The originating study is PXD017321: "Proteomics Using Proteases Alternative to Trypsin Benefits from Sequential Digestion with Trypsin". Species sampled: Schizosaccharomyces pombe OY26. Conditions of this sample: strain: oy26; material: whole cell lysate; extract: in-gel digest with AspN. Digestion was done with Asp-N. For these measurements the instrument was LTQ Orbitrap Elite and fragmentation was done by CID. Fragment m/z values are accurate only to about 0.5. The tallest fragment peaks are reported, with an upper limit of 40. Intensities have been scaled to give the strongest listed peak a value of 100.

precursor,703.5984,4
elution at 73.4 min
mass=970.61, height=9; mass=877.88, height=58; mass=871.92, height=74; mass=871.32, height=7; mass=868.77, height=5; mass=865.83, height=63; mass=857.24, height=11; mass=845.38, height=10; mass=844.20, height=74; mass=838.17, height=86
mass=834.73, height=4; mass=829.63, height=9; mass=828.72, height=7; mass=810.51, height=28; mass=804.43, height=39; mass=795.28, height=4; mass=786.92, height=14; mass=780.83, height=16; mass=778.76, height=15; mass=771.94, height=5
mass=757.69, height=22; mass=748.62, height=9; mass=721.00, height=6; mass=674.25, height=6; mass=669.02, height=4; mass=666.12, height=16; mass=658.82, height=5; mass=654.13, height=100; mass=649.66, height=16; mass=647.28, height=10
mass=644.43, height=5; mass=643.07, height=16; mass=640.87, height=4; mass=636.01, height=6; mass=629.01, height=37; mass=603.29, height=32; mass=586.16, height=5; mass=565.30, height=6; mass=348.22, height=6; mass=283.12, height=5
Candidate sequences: {"DKSLPADKDIHINWTGHGGNISATTY": "60%"}
Measured neutral mass: 2810.364 Da
Peak labels: 283.12 -> y2 | 757.69 -> b21+++ or y21+++ | 810.51 -> b23+++ | 844.20 -> b24+++ | 877.88 -> b25+++